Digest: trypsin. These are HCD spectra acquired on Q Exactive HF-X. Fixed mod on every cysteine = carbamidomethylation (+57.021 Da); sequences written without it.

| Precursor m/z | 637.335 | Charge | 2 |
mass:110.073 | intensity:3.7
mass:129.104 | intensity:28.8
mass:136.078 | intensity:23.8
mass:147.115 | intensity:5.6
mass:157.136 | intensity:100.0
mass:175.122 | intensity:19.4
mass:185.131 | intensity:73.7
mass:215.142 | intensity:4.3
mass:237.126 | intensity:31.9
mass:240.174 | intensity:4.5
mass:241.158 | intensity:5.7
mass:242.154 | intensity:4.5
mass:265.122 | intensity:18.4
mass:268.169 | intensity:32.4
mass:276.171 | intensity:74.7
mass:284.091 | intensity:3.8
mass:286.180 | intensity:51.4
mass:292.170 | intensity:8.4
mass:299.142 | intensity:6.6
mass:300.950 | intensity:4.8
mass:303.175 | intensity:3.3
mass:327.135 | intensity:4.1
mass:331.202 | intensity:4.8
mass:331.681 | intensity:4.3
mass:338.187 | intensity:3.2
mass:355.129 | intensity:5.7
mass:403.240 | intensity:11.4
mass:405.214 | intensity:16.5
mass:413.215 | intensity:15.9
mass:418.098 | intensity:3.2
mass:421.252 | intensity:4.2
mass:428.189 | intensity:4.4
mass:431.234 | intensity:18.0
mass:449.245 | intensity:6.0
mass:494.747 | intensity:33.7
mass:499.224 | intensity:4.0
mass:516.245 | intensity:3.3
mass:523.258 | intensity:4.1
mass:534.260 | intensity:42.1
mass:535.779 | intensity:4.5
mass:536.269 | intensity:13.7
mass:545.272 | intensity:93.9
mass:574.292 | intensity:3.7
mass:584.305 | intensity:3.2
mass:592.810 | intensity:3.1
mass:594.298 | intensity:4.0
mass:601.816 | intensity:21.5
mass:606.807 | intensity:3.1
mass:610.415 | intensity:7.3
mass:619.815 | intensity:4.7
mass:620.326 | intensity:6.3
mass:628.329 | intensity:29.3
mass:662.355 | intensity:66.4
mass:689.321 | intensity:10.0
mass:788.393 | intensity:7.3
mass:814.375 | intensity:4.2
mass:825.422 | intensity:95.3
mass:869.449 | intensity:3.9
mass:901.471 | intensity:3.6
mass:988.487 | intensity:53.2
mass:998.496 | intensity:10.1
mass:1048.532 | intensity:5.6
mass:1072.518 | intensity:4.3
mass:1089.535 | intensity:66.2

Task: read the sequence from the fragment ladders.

The precursor is at m/z 637.335, its charge is 2+, and its neutral mass is 1272.655 Da.

In the y series, reading runs from the C-terminus and begins at water plus a proton (19.018):
y1 175.122: +156.104 = R
y2 276.171: +101.049 = T
y3 405.214: +129.043 = E
y4 534.260: +129.046 = E
y5 662.355: +128.095 = K
y6 825.422: +163.067 = Y
y7 988.487: +163.065 = Y
y8 1089.535: +101.048 = T
Intact peptide (MH+) less the final y ion: 184.13 = a gap that fits A + L/I (order open)

With a proton (1.007) as the starting point, the b ladder from the N-terminus reads:
b2 185.131: +184.124 = a gap that fits A + L/I (order open)
b3 286.180: +101.049 = T
b4 449.245: +163.065 = Y
b(n) 869.449: +420.204 = a gap (residues unknown)
b(n) 998.496: +129.047 = E
The gap from the last b ion to the whole peptide (MH+, less water) is 257.16, which corresponds to a gap that fits E + K, or R + T (order open)

Together the steps give <184.124>TYYKEETR, with each open stretch written as its mass.

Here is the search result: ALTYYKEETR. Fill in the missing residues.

184.124 Da is AL, whose residues add up to 184.121.
Total: 1272.635 Da calculated, 1272.655 Da from the precursor.

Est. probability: 99%
Ions assigned: {"175.122": "y1", "276.171": "y2", "405.214": "y3", "534.260": "y4", "662.355": "y5", "331.681": "y5²⁺", "825.422": "y6", "413.215": "y6²⁺", "988.487": "y7", "494.747": "y7²⁺", "1089.535": "y8", "545.272": "y8²⁺", "601.816": "y9²⁺", "185.131": "b2", "286.180": "b3", "449.245": "b4", "869.449": "b7", "998.496": "b8", "516.245": "y4-H2O", "1072.518": "y8-NH3", "536.269": "y8-H2O²⁺", "592.810": "y9-H2O²⁺", "268.169": "b3-H2O", "431.234": "b4-H2O", "594.298": "b5-H2O", "157.136": "a2", "421.252": "a4", "628.329": "prec-H2O²⁺", "215.142": "int LT", "237.126": "int TY-CO", "265.122": "int TY", "292.170": "int YK", "428.189": "int TYY", "136.078": "Imm-Y"}